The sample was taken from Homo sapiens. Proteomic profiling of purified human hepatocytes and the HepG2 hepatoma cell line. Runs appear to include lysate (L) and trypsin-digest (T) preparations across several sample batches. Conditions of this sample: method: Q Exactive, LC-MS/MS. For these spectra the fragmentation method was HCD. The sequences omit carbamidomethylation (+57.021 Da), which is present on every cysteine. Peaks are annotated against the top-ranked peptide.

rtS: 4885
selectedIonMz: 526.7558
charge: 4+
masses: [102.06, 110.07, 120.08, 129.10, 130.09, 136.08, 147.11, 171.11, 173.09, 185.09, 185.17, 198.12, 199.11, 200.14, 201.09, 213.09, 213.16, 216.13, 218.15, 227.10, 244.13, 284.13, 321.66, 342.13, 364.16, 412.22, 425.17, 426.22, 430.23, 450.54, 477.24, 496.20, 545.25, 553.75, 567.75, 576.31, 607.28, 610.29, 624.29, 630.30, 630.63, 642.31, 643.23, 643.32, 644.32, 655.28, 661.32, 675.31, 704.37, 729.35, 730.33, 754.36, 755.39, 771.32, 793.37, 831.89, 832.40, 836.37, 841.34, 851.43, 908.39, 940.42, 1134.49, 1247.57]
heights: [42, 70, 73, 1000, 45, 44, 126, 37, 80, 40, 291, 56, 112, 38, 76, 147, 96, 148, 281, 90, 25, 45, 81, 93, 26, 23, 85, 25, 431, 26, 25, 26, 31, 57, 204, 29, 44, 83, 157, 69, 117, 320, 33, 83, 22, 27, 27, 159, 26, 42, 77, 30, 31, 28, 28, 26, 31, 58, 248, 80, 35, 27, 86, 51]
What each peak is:
- 147.11: y1 +K
- 218.15: y2 +A
- 430.23: y4 +PD
- 545.25: y5 +D
- 642.31: y6 +P
- 321.66: y6^2
- 755.39: y7 +I
- 831.89: y14^2
- 630.30: y16^3 +PE
- 216.13: b2 +SK
- 675.31: b11^2
- 450.54: b11^3
- 129.10: y1-H2O
- 130.09: y1-NH3
- 200.14: y2-H2O
- 412.22: y4-H2O
- 198.12: b2-H2O
- 199.11: b2-NH3
- 841.34: b7-NH3
- 284.13: int. PDA
- 342.13: int. PED
- 364.16: int. PEH
- 425.17: int. PDPD
- 477.24: int. PEHI
- 102.06: imm(E)
- 110.07: imm(H)
- 630.63: y16^3 iso1
- 832.40: y14^2 iso1
Likeliest peptide: SKPEDWDKPEHIPDPDAK, fairly confident
PTMs: none
Error: +1.5 ppm
Intensity explained: 61%
From protein: Calreticulin (CALR, P27797)
Residues: 231-248
Protein's organism: Homo sapiens
Order not fixed by the main ion series: S1-K2, P3-E4, D5-H11, P15-D16